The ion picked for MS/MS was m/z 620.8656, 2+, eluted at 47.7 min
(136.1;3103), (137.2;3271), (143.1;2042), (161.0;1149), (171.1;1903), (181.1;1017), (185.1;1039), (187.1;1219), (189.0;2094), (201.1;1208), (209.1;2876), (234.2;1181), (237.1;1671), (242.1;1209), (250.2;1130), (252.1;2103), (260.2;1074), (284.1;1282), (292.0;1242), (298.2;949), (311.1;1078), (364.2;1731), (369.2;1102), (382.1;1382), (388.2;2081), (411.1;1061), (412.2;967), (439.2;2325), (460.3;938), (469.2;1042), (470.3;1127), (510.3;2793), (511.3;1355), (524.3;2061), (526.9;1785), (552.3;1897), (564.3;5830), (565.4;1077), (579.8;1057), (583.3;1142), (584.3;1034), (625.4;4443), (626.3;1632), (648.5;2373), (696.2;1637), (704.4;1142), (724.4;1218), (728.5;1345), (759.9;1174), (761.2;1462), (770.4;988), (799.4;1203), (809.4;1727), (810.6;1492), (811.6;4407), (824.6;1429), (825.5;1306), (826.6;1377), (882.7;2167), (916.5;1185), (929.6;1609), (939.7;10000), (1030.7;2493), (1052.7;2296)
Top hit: STIGAYFLK(+8.01)PK(+8.01)
ID confidence: very high
Calculated mass: 1239.7198 Da
Mass error: -2.5 ppm
Matched intensity: 35%
Cleavages seen: 7 of 10
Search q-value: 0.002
Protein match: WD repeat-containing protein 36 (WDR36, Q8NI36)
Location: 422-432
Organism: Homo sapiens
Neutral mass: 1239.717 Da
Order not fixed by the main ion series: S1-T2, F7-L8, P10-K11
Annotation: 252.1 -> y2, 388.2 -> y3, 648.5 -> y5, 811.6 -> y6, 882.7 -> y7, 939.7 -> y8, 1052.7 -> y9, 526.9 -> y9²⁺, 189.0 -> b2, 137.2 -> y1-H2O, 234.2 -> y2-H2O, 171.1 -> b2-H2O, 284.1 -> b3-H2O, 161.0 -> a2, 136.1 -> immonium Y

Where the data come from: The sample analysed here came from Homo sapiens. The protease used was trypsin. Mass spectrometer: Orbitrap Ascend. Fragmentation method: HCD. The fragment scans are low resolution (about ±0.5 m/z).